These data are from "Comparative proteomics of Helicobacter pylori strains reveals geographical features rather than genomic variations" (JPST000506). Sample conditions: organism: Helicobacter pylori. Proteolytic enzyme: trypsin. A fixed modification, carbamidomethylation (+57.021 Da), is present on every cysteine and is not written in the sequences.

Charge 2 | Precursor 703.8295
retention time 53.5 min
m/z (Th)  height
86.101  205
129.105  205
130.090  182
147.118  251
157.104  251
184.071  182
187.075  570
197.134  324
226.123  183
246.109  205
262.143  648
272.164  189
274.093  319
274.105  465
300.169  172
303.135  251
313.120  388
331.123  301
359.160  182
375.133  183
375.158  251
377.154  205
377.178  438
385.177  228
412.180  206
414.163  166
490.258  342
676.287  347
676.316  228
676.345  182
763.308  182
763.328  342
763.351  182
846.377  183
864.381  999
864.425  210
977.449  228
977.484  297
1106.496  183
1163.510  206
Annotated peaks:
a(2): 129.105
b(3)-18: 226.123
internal TSG: 246.109
y(2): 262.143
internal SGE: 274.105
y(3)-18: 359.160
b(5)-18: 412.180
y(4): 490.258
y(6): 676.316
y(7): 763.351
y(8)-18: 846.377
y(8): 864.381
y(9): 977.484
Assignment: VGSGEITSGEIDDK
Reliability: 0.90
Modified residues: none
Calculated monoisotopic mass: 1405.6573 Da
Matched intensity: 38%
Backbone bonds with an ion: 6 of 13
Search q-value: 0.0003
Neutral mass: 1405.644 Da
Stretches of unproven order: V1-E5, G9-E10, I11-D12, D13-K14